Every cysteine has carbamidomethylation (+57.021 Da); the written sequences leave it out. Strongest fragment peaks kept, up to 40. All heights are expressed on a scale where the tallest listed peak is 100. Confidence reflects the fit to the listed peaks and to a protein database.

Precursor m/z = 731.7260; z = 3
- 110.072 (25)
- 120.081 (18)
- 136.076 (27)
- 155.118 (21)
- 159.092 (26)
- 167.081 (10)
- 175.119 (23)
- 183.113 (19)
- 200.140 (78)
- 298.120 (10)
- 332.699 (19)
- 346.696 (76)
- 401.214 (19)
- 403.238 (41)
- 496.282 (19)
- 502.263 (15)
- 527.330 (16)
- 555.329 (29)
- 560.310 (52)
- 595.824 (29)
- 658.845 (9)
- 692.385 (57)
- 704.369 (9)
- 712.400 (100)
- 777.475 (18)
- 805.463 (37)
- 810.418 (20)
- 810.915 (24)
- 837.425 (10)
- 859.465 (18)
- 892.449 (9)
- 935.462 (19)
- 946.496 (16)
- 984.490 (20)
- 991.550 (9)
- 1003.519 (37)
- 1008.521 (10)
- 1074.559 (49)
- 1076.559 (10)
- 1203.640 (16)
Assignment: ERGLVHIWQAGSFPITPER - firm
Mods: none
Protein match: Alsin (ALS2, Q96Q42)
Location: 16-34
Precursor neutral mass: 2192.156 Da
Fragment matches: 712.400 (y6) | 346.696 (b6^2) | 692.385 (b6) | 560.310 (b9^2) | 1074.559 (y10) | 403.238 (b7^2) | 1003.519 (y9) | 805.463 (b7) | 595.824 (b10^2) | 555.329 (b5) | 159.092 (W immonium) | 110.072 (H immonium) | 810.915 (y14-H2O^2) | 175.119 (y1) | 496.282 (b8^2) | 401.214 (y3) | 777.475 (a7) | 859.465 (y7) | 120.081 (F immonium) | 946.496 (y8) | 527.330 (a5) | 502.263 (y4) | 658.845 (b12-H2O^2) | 991.550 (b8)

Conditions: The biological material was derived from Homo sapiens. Digestion protease: trypsin. The technique used to fragment the peptides was HCD.